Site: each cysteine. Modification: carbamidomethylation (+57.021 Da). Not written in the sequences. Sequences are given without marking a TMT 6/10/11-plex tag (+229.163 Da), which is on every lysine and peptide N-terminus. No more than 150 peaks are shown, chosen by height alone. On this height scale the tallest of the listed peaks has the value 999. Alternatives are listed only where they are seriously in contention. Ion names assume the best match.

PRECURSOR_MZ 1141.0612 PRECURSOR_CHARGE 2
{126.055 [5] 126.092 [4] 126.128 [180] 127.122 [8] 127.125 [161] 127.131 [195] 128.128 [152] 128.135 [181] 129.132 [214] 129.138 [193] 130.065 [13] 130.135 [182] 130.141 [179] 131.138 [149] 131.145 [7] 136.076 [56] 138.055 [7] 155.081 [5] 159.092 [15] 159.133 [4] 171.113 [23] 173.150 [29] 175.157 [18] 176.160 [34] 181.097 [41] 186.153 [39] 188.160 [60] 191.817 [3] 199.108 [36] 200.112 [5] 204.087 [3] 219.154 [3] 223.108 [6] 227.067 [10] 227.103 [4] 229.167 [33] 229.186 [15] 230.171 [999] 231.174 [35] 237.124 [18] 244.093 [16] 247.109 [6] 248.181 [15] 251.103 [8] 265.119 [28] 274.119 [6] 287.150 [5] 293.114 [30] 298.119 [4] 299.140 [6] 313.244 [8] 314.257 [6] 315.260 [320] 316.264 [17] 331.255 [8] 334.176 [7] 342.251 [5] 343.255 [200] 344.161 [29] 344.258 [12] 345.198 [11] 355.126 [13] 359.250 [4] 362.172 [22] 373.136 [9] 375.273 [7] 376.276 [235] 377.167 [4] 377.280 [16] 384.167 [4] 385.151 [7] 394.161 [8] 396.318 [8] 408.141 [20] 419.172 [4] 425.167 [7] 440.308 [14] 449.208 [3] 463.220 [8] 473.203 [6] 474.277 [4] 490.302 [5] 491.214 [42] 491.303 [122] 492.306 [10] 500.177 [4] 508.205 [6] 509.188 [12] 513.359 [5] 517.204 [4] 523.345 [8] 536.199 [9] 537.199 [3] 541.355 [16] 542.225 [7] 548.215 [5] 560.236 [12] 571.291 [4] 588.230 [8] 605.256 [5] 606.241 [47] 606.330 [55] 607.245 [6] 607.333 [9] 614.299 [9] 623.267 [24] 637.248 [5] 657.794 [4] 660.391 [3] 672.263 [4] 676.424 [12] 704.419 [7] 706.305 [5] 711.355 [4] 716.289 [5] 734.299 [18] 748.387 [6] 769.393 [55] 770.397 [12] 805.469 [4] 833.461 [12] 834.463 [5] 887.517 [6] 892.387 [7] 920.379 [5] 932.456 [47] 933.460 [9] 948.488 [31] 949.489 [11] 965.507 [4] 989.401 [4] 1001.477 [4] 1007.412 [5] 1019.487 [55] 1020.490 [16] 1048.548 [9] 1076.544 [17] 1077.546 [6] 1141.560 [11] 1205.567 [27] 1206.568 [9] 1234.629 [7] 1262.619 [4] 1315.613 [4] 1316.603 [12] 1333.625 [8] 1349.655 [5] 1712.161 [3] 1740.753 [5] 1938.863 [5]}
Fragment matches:
  230.171 tag ion
  315.260 a1
  376.276 y1
  129.132 reporter ion
  343.255 b1
  127.131 reporter ion
  129.138 reporter ion
  130.135 reporter ion
  128.135 reporter ion
  126.128 reporter ion
  130.141 reporter ion
  127.125 reporter ion
  128.128 reporter ion
  131.138 reporter ion
  491.303 y2
  136.076 Imm-Y
  1019.487 y6
  606.330 y3
  769.393 y4
  606.241 internal PTYED
  932.456 y5
  491.214 internal PTYE
  181.097 internal PT-18
  199.108 internal PT
  231.174 tag ion isotope
  948.488 b6
  293.114 internal YE
  344.161 internal PTY-18
  265.119 internal TY
  1205.567 y7
  171.113 internal PT-28
  362.172 internal PTY
  408.141 internal YED
  237.124 internal TY-28
  734.299 internal PTYEDQ
  316.264 a1 isotope
  1076.544 b7
  244.093 internal DQ
  377.280 y1 isotope
  541.355 b3
  1020.490 y6 isotope
  159.092 Imm-W
  440.308 b2
  355.126 internal EDQ-18
  344.258 b1 isotope
  676.424 a4
  770.397 y4 isotope
  1316.603 y8-17
  833.461 b5
  509.188 internal TYED
  949.489 b6 isotope
  492.306 y2 isotope
  373.136 internal EDQ
  1206.568 y7 isotope
  536.199 internal YEDQ
  607.333 y3 isotope
  933.460 y5 isotope
  1048.548 a7
  394.161 internal TYE
  1333.625 y8
  127.122 reporter ion
  251.103 internal SY
  523.345 b3-18
  131.145 reporter ion
  704.419 b4
  1234.629 a8
  1077.546 b7 isotope
  607.245 internal PTYED isotope
  223.108 internal SY-28
  274.119 internal WS
  247.109 internal TY-18
  1349.655 b9
  834.463 b5 isotope
  1938.863 y13
  200.112 internal PT isotope
  513.359 a3
  1740.753 y11
  1001.477 y6-18
  474.277 y2-17
  1262.619 b8
  517.204 internal DQWS
  359.250 y1-17
  1315.613 y8-18
  805.469 a5
  537.199 internal YEDQ isotope
Proposed sequence: IPTYEDQWSYYDDK
Probability: 99%
Modifications: only the fixed ones
Theoretical neutral mass: 2280.0992 Da
Intensity explained: 89%
Bond coverage: 13 of 13
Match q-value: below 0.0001
From protein: Tight junction protein 1 (Tjp1, P39447)
Order taken from the database: none

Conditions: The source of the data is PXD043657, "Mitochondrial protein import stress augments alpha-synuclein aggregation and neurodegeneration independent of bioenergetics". The sample derives from Mus musculus. The sample: material: spinal cord, Triton X-100 insoluble fraction; extract: 0.5% Triton X-100 insoluble fraction. Protease: trypsin. Data acquired on Orbitrap Fusion Lumos.